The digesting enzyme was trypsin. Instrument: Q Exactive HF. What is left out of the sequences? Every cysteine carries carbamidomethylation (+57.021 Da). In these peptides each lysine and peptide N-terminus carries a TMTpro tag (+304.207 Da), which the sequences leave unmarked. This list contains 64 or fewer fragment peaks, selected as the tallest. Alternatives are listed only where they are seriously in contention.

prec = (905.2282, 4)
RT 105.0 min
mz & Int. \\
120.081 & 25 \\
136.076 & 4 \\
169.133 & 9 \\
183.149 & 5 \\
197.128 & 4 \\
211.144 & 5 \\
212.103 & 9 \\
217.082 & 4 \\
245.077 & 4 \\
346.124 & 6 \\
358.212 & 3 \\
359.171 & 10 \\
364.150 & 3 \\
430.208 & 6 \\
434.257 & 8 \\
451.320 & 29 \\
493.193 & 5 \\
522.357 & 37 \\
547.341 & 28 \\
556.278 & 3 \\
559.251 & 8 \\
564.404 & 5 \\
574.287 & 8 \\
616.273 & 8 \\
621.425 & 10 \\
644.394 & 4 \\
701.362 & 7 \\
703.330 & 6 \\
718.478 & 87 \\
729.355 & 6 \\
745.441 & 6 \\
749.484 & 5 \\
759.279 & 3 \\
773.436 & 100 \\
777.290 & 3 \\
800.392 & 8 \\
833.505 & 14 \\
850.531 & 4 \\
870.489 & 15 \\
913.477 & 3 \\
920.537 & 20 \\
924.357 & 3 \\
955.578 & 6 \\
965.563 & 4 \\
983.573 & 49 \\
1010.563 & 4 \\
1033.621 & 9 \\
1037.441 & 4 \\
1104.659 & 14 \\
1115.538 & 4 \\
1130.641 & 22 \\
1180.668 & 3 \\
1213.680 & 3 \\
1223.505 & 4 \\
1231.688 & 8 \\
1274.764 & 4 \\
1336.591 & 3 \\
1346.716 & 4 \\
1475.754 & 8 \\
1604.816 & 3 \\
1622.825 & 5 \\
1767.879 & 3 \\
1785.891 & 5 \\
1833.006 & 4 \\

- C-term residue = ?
  Lysine, i.e. K.

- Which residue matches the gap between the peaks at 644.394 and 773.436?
  Peak-to-peak difference 129.042; matches glutamate (E), residue mass 129.043.

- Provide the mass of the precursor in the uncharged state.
  3616.884 Da, obtained as 4 × (m/z − 1.00728).

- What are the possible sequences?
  {"ELPEPLFTDEFYPNFAEGIALSDPVAK": "firm"}

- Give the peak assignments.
  120.081  imm. F
136.076  imm. Y
169.133  int PV-CO
183.149  int LP-CO
197.128  int PV
211.144  int LP
212.103  int PN
217.082  int TD
245.077  int DE
346.124  int TDE
358.212  int PLF
359.171  int PNF
364.150  int FTD
430.208  int PNFA
434.257  b1
451.320  y1
493.193  int FTDE
522.357  y2
547.341  b2
559.251  int PNFAE
574.287  int PLFTD
616.273  int PNFAEG
621.425  y3
644.394  b3
703.330  int PLFTDE
718.478  y4
745.441  a4
773.436  b4
833.505  y5
870.489  b5
920.537  y6
955.578  a6
965.563  b6-H2O
983.573  b6
1033.621  y7
1104.659  y8
1130.641  b7
1213.680  b8-H2O
1231.688  b8
1274.764  y10
1346.716  b9
1475.754  b10
1604.816  b11-H2O
1622.825  b11
1767.879  b12-H2O
1785.891  b12
1833.006  y15

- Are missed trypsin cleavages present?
  Zero.

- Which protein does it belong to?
  Breakpoint cluster region protein (Bcr, F1LXF1), residues 1133 to 1159.

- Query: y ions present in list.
  y1, y2, y3, y4, y5, y6, y7, y8, y10 and y15.

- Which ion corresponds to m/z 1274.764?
  It is y10 at m/z 1274.764: the last 10 residues (GIALSDPVAK), charge 1+.